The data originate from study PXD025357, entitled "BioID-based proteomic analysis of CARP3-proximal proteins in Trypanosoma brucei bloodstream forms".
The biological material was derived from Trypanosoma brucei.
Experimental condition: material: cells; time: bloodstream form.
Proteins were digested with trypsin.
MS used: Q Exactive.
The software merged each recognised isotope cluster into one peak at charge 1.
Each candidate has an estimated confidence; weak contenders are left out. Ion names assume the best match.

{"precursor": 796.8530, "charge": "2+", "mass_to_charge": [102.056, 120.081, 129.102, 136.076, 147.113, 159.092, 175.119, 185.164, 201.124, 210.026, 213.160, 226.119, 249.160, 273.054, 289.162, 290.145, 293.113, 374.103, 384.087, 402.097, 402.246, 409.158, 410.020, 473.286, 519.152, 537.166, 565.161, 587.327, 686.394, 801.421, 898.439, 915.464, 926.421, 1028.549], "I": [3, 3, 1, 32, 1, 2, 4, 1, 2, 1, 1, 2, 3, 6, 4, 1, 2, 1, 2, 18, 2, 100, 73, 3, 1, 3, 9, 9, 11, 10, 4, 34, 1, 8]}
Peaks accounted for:
  102.056 imm(E)
  136.076 imm(Y)
  175.119 y(1)
  273.054 b(2)
  289.162 y(2)
  293.113 EY internal
  374.103 a(3)
  384.087 b(3)-H2O
  402.097 b(3)
  402.246 y(3)
  473.286 y(4)
  537.166 a(4)
  565.161 b(4)
  587.327 y(5)
  686.394 y(6)
  801.421 y(7)
  898.439 y(8)-NH3
  915.464 y(8)
  1028.549 y(9)
Candidate peptides:
1. C[Pyro-carbamidomethyl]EEYINDVNALNR - 75%
Neutral mass: 1591.691 Da